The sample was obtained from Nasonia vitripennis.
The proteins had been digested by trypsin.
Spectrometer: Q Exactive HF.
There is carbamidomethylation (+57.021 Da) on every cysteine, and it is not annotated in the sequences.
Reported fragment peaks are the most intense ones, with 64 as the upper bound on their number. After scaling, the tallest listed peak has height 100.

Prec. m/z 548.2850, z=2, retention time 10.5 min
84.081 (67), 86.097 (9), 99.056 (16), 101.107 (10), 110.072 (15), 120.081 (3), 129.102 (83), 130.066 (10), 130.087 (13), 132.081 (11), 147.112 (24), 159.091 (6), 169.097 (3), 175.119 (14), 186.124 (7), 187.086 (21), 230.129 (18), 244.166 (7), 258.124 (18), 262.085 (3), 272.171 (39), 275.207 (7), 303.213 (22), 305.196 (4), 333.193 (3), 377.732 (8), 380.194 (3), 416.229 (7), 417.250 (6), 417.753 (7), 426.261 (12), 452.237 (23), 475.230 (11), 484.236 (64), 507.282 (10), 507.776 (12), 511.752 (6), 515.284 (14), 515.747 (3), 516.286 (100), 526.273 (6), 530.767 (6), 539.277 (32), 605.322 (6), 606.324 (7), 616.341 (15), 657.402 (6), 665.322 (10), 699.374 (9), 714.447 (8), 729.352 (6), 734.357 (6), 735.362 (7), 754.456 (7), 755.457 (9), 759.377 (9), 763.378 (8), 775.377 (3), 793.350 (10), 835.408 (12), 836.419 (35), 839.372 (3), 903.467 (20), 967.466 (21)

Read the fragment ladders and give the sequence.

The precursor has m/z 548.2850 and charge 2+, which gives a neutral mass of 1094.555 Da.

y ions: C-terminus first, starting mass water plus a proton (19.018):
y1 147.112: +128.094 = K
y2 303.213: +156.101 = R
y 616.341: +313.128 = a gap of unknown composition
y 763.378: +147.037 = M(+15.99)
y 967.466: +204.088 = perhaps F + G (order unknown)
Remaining mass between the last y ion and MH+: 128.10 = K

b ladder, read from the N-terminal end, beginning with a proton (1.007):
b2 186.124: +185.117 = perhaps G + K (order unknown)
b3 333.193: +147.069 = F
b 793.350: +460.157 = a gap of unknown composition
What remains between the final b ion and the whole peptide (MH+, less water)? 284.20 = perhaps K + R (order unknown)

b 186.124 plus y 967.466 differs from the neutral mass plus two protons by 57.02 = G

Putting the steps together: KGFM[Oxidation][313.128]RK. This is not a full sequence.

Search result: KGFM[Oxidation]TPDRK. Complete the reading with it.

313.128: TPD, 313.127 by calculation
Peptide mass: 1094.554 Da (calculated).

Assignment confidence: very high
Fragment annotation:
m/z 84.081: Imm-K-17
m/z 101.107: a1
m/z 120.081: Imm-F
m/z 129.102: y1-18
m/z 130.087: y1-17
m/z 147.112: y1
m/z 169.097: b2-17
m/z 186.124: b2
m/z 303.213: y2
m/z 305.196: a3
m/z 333.193: b3
m/z 416.229: b4-64
m/z 452.237: y8-64(2+)
m/z 475.230: b8(2+)
m/z 484.236: y8(2+)
m/z 516.286: p-64(2+)
m/z 539.277: p-18(2+)
m/z 616.341: y5
m/z 699.374: y6-64
m/z 729.352: b7-64
m/z 763.378: y6
m/z 793.350: b7
m/z 903.467: y8-64
m/z 967.466: y8